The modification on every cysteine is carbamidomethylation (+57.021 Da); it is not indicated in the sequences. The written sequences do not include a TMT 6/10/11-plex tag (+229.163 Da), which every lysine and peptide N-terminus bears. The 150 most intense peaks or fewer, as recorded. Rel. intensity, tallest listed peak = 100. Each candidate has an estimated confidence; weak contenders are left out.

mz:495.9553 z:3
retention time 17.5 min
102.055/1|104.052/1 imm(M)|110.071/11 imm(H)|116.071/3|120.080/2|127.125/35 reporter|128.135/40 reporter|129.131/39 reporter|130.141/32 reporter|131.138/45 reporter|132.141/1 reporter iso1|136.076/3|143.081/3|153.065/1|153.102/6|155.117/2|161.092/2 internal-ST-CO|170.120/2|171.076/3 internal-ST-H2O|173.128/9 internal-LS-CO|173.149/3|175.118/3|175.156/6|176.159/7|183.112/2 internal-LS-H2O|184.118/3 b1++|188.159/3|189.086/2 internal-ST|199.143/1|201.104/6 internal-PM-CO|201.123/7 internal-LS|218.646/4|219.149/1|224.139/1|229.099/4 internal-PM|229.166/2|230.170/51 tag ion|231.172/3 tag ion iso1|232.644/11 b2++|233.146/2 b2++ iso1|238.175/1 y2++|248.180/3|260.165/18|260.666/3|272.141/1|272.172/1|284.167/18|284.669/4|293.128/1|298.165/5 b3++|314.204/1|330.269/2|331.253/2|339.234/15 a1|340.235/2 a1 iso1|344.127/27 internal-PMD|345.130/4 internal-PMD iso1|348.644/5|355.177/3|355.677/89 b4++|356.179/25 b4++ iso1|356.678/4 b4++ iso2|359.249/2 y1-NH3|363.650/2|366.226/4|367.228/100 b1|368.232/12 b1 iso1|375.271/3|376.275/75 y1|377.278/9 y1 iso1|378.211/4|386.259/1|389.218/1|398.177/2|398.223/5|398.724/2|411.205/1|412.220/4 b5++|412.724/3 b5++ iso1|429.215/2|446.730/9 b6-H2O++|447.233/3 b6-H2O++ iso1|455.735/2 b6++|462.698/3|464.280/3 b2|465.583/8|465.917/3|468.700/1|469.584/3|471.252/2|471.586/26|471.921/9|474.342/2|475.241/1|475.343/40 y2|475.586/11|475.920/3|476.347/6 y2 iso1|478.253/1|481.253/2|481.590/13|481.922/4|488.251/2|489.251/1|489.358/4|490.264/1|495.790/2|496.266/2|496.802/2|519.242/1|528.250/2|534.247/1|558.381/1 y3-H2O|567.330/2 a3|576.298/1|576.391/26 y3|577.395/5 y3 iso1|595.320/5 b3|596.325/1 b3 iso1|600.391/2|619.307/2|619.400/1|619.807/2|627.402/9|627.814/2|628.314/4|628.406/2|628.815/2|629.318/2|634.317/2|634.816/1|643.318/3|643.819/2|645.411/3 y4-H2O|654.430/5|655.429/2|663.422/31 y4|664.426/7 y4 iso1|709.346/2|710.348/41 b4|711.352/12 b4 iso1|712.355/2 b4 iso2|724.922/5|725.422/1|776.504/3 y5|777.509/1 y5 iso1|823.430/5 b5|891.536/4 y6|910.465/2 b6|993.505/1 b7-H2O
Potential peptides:
1) HPMDLSTVK: very high, 99%
Mods: only the fixed ones
Formula: C60[13C]8H114N14[15N]2O18S
Mass error: +0.9 ppm
Neutral mass: 1484.844 Da

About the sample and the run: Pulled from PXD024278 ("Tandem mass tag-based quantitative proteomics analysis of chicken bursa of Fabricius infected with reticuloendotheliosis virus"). The sample under study is from Gallus gallus. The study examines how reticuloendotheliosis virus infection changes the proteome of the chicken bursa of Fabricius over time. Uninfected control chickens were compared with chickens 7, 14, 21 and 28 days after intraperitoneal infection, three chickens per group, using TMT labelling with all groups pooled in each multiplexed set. Experimental condition: strain: specific-pathogen-free chicken; material: bursa of Fabricius; fraction: 5. Enzymatic digestion was performed using trypsin. Fragmentation was carried out by HCD, with Q Exactive Plus as the instrument.